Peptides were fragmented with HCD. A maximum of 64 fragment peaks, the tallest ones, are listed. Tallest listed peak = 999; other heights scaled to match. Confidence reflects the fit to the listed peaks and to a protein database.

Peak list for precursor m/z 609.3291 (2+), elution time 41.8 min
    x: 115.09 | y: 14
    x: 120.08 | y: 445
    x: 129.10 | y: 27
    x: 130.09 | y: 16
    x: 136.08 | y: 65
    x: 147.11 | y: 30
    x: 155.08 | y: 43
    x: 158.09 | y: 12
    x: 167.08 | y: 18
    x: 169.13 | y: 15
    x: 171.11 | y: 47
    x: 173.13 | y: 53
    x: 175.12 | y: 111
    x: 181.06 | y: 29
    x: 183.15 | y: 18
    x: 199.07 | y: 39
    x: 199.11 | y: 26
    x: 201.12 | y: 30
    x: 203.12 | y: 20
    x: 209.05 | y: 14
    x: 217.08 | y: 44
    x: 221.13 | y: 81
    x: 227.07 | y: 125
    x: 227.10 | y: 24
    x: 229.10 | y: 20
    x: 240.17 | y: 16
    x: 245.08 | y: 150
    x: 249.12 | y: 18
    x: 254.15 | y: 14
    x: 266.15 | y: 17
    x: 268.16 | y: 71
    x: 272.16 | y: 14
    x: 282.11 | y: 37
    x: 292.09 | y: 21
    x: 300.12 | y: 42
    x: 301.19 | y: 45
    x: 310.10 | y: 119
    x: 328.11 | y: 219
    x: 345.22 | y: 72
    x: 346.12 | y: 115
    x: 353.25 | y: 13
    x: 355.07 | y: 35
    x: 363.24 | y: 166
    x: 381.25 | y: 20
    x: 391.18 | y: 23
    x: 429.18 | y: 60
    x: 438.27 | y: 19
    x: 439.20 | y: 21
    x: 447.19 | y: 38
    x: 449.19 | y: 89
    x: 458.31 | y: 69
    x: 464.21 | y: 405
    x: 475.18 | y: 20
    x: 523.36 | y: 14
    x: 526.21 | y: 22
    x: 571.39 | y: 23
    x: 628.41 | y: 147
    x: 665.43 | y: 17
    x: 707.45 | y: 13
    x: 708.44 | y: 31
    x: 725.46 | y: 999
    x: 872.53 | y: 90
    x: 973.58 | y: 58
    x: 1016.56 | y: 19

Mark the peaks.
120.08 = immonium F, 155.08 = PG internal, 158.09 = y1-NH3, 171.11 = GL internal, 175.12 = y1, 217.08 = a2, 221.13 = TF-CO internal, 227.07 = b2-H2O, 245.08 = b2, 249.12 = TF internal, 268.16 = PGL internal, 328.11 = b3-H2O, 345.22 = y3, 346.12 = b3, 363.24 = y7 2+, 381.25 = PGLL internal, 438.27 = PGLLG internal, 458.31 = y4, 475.18 = b4-H2O, 571.39 = y5, 628.41 = y6, 708.44 = y7-NH3, 725.46 = y7, 872.53 = y8, 973.58 = y9

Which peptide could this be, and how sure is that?
  EDTFPGLLGLR	almost certain, 99%

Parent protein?
Insulin-like growth factor-binding protein complex acid labile subunit (IGFALS, P35858), residues 283 to 293.

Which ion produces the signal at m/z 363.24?
m/z 363.24 is y7 2+: the last 7 residues (PGLLGLR), charge 2+.

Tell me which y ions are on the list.
y1, y3, y4, y5, y6, y7, y8 and y9.

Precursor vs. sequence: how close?
Computed m/z 609.3299, giving -1.3 ppm error.